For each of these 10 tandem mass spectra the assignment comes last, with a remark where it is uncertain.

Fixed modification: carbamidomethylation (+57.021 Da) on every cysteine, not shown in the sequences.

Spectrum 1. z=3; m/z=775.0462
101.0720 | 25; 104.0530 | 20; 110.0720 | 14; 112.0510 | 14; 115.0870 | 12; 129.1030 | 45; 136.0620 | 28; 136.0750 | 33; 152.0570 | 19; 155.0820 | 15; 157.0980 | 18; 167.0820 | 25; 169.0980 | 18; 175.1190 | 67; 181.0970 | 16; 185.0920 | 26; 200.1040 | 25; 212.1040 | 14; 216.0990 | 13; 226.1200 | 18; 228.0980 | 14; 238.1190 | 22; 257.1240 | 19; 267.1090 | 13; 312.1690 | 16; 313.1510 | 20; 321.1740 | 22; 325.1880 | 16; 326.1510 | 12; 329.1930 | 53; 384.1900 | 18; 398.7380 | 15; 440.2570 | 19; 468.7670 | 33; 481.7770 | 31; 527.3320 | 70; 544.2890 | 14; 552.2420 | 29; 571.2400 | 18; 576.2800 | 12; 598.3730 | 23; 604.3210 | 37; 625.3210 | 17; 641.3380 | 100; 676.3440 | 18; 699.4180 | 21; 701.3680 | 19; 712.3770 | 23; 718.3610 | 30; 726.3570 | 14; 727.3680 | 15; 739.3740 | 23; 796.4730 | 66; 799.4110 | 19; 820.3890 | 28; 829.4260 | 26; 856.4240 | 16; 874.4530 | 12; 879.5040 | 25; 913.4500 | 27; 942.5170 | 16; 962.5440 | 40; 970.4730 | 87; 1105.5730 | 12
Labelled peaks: y1 +R = 175.12, y5 = 527.33, y6 +A = 598.37, y7 +T = 699.42, y8 +P = 796.47, y8²⁺ = 398.74, b2 +QA = 200.10, b3 +G = 257.12, y9-H3PO4 = 879.50, y9-H3PO4²⁺ = 440.26, a1 = 101.07
Proposed peptides:
1. QAGLGTTASNTSGVTT[+79.9663]PTAPAAIR, 0.75
2. anything else, 0.25

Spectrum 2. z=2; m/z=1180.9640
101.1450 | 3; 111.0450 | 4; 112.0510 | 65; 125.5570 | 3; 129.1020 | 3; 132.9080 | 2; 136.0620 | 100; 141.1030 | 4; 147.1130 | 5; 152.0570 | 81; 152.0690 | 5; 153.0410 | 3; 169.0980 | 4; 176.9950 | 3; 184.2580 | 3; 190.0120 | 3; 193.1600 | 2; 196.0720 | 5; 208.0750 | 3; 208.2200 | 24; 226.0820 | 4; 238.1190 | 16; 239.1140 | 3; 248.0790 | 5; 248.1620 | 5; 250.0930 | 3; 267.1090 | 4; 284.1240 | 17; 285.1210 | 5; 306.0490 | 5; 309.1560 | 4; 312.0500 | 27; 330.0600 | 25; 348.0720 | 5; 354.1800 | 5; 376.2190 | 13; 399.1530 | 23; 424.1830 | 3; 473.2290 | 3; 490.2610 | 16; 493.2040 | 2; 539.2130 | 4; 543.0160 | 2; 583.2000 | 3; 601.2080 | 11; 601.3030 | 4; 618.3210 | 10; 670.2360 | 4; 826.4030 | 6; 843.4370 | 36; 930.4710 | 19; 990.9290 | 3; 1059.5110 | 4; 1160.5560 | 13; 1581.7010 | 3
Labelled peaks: y1 +K = 147.11, y2 +T = 248.16, y4 +GA = 376.22, y5 +N = 490.26, y6 +Q = 618.32, y8 +PQ = 843.44, y9 +S = 930.47, y10 +E = 1059.51, y11 +T = 1160.56, y1-H2O = 129.10, y5-NH3 = 473.23, y6-NH3 = 601.30, y8-NH3 = 826.40, b4-H2O = 285.12, int(PAD) = 284.12, int(PQQ) = 354.18, int(PADD) = 399.15, int(PADDSD) = 601.21
Proposed peptides:
1. GSSAPADDSDS[+79.9663]MTESPQQNGATK, 0.30
2. GSSAPADDS[+79.9663]DSMTESPQQNGATK, 0.25
3. GSS[+79.9663]APADDSDSMTESPQQNGATK, 0.25
4. GS[+79.9663]SAPADDSDSMTESPQQNGATK, 0.05
Taxon: Neurospora crassa

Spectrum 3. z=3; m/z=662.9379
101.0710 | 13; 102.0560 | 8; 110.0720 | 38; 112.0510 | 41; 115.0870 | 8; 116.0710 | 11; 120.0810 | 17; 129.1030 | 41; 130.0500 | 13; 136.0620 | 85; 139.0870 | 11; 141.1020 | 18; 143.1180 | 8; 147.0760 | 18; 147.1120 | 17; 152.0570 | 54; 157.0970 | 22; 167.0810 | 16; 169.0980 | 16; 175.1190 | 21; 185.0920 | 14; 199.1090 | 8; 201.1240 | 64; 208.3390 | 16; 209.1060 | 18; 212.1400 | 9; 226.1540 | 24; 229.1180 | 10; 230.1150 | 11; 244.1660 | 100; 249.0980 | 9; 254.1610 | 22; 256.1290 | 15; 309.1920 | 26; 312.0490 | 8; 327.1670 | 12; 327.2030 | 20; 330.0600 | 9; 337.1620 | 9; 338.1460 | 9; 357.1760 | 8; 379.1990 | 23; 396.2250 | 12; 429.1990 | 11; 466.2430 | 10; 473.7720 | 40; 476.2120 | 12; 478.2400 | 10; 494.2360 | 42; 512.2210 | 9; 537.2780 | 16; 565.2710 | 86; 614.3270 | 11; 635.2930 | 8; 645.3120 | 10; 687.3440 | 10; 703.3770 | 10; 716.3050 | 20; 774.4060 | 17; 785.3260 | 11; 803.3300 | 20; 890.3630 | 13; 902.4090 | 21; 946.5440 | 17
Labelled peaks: y1 +K = 147.11, y2 +P = 244.17, y6 = 716.31, y7 +S = 803.33, y8 +S = 890.36, b2 +DI = 229.12, b3 +Q = 357.18, b4 +H = 494.24, b5 +A = 565.27, y1-H2O = 129.10, y2-H2O = 226.15, y3-H3PO4 = 327.20, y7-H2O = 785.33, b9-H3PO4 = 902.41, a2 = 201.12, a4 = 466.24, a5 = 537.28, int(QHA) = 337.16, int(PSSGF) = 476.21, Q immonium = 101.07, H immonium = 110.07, F immonium = 120.08
Proposed peptides:
1. DIQHAPGS[+79.9663]NPSSGFST[+79.9663]PK, 0.85
2. DIQHAPGS[+79.9663]NPSSGFS[+79.9663]TPK, 0.10
Calculated monoisotopic mass: 1985.7922 Da | Intensity explained: 46% | Taxon: Neurospora crassa | Order taken from the database: D1-I2, P6-P10, G13-T16

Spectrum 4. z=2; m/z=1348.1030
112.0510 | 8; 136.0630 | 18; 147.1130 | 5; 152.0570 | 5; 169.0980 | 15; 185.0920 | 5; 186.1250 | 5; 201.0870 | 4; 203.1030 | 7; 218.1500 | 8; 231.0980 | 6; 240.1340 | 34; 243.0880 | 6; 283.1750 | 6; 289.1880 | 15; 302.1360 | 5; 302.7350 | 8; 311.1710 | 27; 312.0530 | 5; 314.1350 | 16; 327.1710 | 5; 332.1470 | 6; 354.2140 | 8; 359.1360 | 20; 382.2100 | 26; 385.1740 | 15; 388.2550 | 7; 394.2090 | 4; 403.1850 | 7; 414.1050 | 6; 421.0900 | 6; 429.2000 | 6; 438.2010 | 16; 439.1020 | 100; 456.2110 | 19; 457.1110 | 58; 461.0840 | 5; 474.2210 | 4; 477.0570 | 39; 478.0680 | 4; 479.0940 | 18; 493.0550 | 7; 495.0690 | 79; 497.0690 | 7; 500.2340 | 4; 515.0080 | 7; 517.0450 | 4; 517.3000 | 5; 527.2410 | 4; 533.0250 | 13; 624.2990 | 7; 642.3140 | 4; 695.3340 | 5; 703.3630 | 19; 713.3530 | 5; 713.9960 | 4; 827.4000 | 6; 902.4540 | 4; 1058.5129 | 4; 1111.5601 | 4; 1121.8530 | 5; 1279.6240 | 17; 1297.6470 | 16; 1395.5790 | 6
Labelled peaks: y1 +K = 147.11, y2 +A = 218.15, y3 +A = 289.19, y4 +V = 388.26, y5 +E = 517.30, y7 +GE = 703.36, y9 +AQ = 902.45, b2 +TT = 203.10, b3 +E = 332.15, b4 +A = 403.19, b5 +A = 474.22, b7 +PA = 642.31, b8 +A = 713.35, y11-H3PO4 = 1058.51, y14-H3PO4 = 1297.65, b2-H2O = 185.09, b3-H2O = 314.14, b4-H2O = 385.17, b5-H2O = 456.21, b7-H2O = 624.30, b8-H2O = 695.33, int(AAP) = 240.13, int(TEA) = 302.14, int(AAPA) = 311.17, int(PAAAA) = 382.21, int(EEVA) = 429.20
Proposed peptides:
1. TTEAAPAAAASTEQPAASS[+79.9663]AQGEEVAAK, 0.55
2. TTEAAPAAAASTEQPAAS[+79.9663]SAQGEEVAAK, 0.40
Taxon: Neurospora crassa

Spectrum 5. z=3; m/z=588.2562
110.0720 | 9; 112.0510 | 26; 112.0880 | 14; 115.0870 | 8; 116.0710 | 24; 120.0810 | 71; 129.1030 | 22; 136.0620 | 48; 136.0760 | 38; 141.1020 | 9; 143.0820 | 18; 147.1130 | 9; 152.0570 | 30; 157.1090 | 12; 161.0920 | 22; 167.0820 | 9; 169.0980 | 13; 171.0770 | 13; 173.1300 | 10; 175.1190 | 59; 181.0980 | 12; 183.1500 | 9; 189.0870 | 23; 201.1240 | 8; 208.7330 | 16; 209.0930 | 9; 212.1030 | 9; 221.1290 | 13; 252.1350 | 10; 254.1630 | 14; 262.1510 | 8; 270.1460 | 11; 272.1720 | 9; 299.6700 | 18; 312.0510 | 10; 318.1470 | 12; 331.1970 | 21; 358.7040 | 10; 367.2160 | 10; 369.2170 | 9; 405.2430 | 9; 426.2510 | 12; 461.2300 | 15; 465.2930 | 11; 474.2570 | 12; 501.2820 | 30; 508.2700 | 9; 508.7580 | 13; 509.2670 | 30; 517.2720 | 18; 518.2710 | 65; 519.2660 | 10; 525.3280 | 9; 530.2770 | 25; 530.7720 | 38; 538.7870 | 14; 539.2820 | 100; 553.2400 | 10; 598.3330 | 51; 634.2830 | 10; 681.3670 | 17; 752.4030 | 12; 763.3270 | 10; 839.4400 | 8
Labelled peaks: y1 +R = 175.12, y4 +PQT = 501.28, y5 +P = 598.33, y5²⁺ = 299.67, b2 +ST = 189.09, y1-H2O = 157.11, y6-H3PO4 = 681.37, y7-H3PO4 = 752.40, y8-H3PO4 = 839.44, b2-H2O = 171.08, b3-H2O = 318.15, a2 = 161.09, R-NH3 immonium = 112.09, F immonium = 120.08
Proposed peptides:
1. STFTSTSNSAT[+79.9663]PPQTR, 0.85
2. anything else, 0.15
Calculated monoisotopic mass: 1761.7571 Da | Intensity explained: 29% | Taxon: Neurospora crassa | Order taken from the database: S1-T2, F3-T11, P13-T15

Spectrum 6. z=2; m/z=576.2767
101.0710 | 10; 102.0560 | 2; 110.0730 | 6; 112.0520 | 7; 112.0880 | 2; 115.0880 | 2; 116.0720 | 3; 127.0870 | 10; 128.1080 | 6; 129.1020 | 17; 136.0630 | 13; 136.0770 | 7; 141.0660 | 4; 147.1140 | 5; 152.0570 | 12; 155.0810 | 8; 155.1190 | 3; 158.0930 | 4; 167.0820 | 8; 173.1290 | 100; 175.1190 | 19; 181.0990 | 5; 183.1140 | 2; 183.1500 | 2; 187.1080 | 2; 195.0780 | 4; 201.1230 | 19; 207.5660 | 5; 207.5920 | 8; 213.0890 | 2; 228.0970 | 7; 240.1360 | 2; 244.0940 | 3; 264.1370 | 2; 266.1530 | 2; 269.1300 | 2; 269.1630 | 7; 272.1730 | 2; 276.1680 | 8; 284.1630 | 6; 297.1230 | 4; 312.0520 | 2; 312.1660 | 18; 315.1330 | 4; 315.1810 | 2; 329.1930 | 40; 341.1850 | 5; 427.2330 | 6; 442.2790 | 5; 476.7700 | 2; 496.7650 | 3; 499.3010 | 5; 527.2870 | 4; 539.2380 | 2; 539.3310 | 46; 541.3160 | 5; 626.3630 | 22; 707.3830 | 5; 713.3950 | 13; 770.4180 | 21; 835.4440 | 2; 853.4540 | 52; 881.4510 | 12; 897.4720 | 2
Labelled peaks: y1 +R = 175.12, y3 +PG = 329.19, y4 +L = 442.28, y5 +P = 539.33, y6 +S = 626.36, y7 +S = 713.40, y8 +G = 770.42, b2 +TV = 201.12, y1-NH3 = 158.09, y3-NH3 = 312.17, y9-H3PO4 = 853.45, y9-H3PO4²⁺ = 427.23, y10-H3PO4²⁺ = 476.77, b2-H2O = 183.11, b3-H3PO4 = 284.16, b4-H3PO4 = 341.19, a2 = 173.13, parent-H3PO4²⁺ = 527.29, int(PG-CO) = 127.09, int(PG) = 155.08, R-NH3 immonium = 112.09
Proposed peptides:
1. TVT[+79.9663]GSSPLPGR, 0.99
Calculated monoisotopic mass: 1150.5384 Da | Intensity explained: 65% | Taxon: Neurospora crassa | Order taken from the database: T1-V2, P9-G10

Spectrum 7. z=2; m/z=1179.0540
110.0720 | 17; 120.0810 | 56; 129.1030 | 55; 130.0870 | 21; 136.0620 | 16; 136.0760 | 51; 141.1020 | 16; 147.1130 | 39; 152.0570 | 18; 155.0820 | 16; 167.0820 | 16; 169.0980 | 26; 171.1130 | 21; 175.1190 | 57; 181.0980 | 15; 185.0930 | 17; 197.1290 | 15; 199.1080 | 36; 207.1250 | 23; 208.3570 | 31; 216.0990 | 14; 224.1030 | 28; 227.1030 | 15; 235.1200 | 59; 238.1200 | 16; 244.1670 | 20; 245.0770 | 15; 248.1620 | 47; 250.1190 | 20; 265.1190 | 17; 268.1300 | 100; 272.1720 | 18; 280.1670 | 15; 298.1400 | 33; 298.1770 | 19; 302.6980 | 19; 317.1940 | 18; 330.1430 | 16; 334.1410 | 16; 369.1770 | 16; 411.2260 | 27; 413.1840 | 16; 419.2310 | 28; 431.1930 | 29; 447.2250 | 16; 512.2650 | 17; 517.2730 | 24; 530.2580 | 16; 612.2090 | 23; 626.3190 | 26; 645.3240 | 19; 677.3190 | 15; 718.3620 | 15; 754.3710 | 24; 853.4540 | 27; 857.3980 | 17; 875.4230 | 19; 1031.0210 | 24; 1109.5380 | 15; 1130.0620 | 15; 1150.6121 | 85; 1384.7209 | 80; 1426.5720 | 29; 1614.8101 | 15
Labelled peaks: y1 +K = 147.11, y2 +T = 248.16, y3 +Y = 411.23, y4 +T = 512.27, y5 +N = 626.32, y6 +Q = 754.37, y7 +V = 853.45, y10 +PTV = 1150.61, y12 +PH = 1384.72, y14 +TE = 1614.81, b2 +TP = 199.11, y1-H2O = 129.10, y1-NH3 = 130.09, y18-H3PO4²⁺ = 1031.02, b2-H2O = 181.10, b3-H3PO4 = 268.13, b4-H3PO4 = 431.19, b5-H2O = 612.21, b6-H3PO4 = 645.32, b8-H3PO4 = 875.42, b10-H3PO4 = 1109.54, b15-H2O²⁺ = 857.40, a2 = 171.11, parent-H3PO4²⁺ = 1130.06, int(PH-CO) = 207.13, int(NT) = 216.10, int(EP) = 227.10, int(PH) = 235.12, int(YT) = 265.12, int(PTV-H2O) = 280.17, int(PTV) = 298.18, H immonium = 110.07, Y immonium = 136.08
Proposed peptides:
1. TPS[+79.9663]YTITEPHPTVVQNTYTK, 0.75
2. TPSYT[+79.9663]ITEPHPTVVQNTYTK, 0.25
Taxon: Neurospora crassa

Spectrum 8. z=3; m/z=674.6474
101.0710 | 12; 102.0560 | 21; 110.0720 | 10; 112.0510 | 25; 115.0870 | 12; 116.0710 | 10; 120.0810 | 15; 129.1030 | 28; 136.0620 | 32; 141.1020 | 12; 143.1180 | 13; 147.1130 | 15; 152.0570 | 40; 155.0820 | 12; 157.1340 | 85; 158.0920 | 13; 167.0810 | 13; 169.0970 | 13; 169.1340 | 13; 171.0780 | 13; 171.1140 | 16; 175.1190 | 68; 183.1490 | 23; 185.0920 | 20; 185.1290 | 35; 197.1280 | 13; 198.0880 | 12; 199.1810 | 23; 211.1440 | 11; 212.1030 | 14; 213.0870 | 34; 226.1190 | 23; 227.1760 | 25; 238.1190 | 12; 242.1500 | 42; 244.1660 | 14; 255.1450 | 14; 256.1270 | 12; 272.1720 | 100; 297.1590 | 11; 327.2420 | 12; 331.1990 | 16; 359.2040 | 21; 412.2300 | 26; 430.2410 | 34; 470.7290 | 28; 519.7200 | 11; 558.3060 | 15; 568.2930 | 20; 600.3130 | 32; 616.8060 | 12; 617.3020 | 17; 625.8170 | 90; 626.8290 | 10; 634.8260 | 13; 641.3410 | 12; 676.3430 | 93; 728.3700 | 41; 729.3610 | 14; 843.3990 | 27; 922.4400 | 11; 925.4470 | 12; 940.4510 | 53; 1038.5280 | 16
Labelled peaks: y1 +R = 175.12, y2 +P = 272.17, y3 +S = 359.20, y4 +A = 430.24, y9²⁺ = 519.72, b2 +AI = 185.13, b3 +G = 242.15, y1-NH3 = 158.09, y2-NH3 = 255.15, y4-H2O = 412.23, y6-H3PO4 = 641.34, y7-H3PO4 = 728.37, y8-H3PO4 = 843.40, y9-H3PO4 = 940.45, y9-H3PO4²⁺ = 470.73, a2 = 157.13, int(ASP-H2O) = 238.12, int(ASP) = 256.13, Q immonium = 101.07
Proposed peptides:
1. AIGLTGNGSVNPDST[+79.9663]QASPR, 0.85
2. AIGLTGNGSVNPDS[+79.9663]TQASPR, 0.10
Calculated monoisotopic mass: 2020.9215 Da | Intensity explained: 41% | Taxon: Neurospora crassa | Order taken from the database: A1-I2, L4-N11, P12-Q16

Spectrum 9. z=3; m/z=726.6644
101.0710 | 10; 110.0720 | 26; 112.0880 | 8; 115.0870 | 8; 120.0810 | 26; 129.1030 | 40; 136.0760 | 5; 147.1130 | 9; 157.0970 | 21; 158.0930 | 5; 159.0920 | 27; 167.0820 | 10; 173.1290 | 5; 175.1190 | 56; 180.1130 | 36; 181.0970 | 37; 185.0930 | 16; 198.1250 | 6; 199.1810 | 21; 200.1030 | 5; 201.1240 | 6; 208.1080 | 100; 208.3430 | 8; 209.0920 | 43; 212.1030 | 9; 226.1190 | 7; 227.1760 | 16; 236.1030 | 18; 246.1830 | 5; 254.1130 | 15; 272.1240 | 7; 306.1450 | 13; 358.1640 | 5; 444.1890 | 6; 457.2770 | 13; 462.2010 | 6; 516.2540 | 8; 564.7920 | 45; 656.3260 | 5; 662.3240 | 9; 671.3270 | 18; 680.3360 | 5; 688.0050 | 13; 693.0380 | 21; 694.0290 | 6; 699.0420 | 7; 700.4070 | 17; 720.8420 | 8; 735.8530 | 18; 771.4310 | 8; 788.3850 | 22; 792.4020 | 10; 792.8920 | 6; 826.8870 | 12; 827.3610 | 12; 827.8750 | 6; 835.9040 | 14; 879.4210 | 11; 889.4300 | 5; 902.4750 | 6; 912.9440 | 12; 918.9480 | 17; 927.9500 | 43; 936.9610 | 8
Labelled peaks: y1 +R = 175.12, y6 = 788.39, y8²⁺ +SR = 516.25, y9²⁺ +P = 564.79, b2 +QP = 226.12, y1-NH3 = 158.09, y12-H3PO4²⁺ = 671.33, y13-H3PO4²⁺ = 735.85, y14-H3PO4²⁺ = 792.40, y15-H3PO4²⁺ = 835.90, y16-H3PO4²⁺ = 879.42, y17-H3PO4²⁺ = 927.95, b2-H2O = 208.11, b2-NH3 = 209.09, b3-NH3 = 306.15, a1 = 101.07, a2 = 198.13, int(PS-CO) = 157.10, int(PS-H2O) = 167.08, int(SI-CO) = 173.13, int(PS) = 185.09, int(SI) = 201.12, int(PSS-H2O) = 254.11, int(PSS) = 272.12, H immonium = 110.07, R-NH3 immonium = 112.09, F immonium = 120.08
Proposed peptides:
1. QPPSSIEGSS[+79.9663]PSRPTMFHR, 0.70
2. QPPSSIEGS[+79.9663]SPSRPTMFHR, 0.25
Taxon: Neurospora crassa

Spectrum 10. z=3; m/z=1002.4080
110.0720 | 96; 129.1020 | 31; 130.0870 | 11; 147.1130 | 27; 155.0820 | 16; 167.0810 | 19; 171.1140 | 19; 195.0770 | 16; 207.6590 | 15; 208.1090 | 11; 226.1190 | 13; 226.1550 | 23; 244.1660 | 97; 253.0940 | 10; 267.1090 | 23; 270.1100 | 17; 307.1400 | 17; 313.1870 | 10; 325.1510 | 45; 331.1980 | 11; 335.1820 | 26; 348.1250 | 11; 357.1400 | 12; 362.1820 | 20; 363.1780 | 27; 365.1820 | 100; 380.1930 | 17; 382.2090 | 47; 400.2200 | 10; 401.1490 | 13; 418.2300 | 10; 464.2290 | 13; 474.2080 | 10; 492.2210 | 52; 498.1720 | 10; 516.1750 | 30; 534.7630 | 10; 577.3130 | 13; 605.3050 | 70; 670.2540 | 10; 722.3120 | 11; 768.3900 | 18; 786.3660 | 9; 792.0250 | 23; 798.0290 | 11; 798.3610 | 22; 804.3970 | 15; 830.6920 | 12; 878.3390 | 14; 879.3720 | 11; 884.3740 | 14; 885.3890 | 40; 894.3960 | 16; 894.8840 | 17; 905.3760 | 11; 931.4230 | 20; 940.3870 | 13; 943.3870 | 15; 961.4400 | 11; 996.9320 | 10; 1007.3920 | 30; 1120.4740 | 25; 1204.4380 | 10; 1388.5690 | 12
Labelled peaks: y1 +K = 147.11, y2 +P = 244.17, y3 +S = 331.20, y4 +S = 418.23, y8 = 884.37, y17²⁺ = 943.39, b3 +[-17.0265]-QGT = 270.11, b4 +M = 401.15, b5 +D = 516.18, b7 +PG = 670.25, b9 +AH = 878.34, b10 +E = 1007.39, b11 +L = 1120.47, y1-H2O = 129.10, y1-NH3 = 130.09, y2-H2O = 226.16, y3-H2O = 313.19, y4-H2O = 400.22, y17-H3PO4²⁺ = 894.40, b5-H2O = 498.17, int(PGA) = 226.12, int(TMD) = 348.13, int(PGSD) = 357.14, int(HEL-H2O) = 362.18, int(PGAH) = 363.18, int(HEL) = 380.19, int(PGAHE) = 492.22, int(PGAHEL) = 605.31, H immonium = 110.07
Proposed peptides:
1. [-17.0265]-QGTMDPGAHELPGSDTEDHYS[+79.9663]DAISSPK, 0.50
2. [-17.0265]-QGTMDPGAHELPGS[+79.9663]DTEDHYSDAISSPK, 0.20
3. [-17.0265]-QGTMDPGAHELPGSDT[+79.9663]EDHYSDAISSPK, 0.10
4. anything else, 0.20

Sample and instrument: Organism: Neurospora crassa. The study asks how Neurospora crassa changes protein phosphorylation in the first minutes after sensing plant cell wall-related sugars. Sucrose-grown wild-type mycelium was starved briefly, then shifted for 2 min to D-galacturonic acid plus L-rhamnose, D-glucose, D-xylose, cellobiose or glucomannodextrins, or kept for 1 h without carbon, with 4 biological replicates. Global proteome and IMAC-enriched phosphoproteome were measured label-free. The digesting enzyme was trypsin. Run on Q Exactive.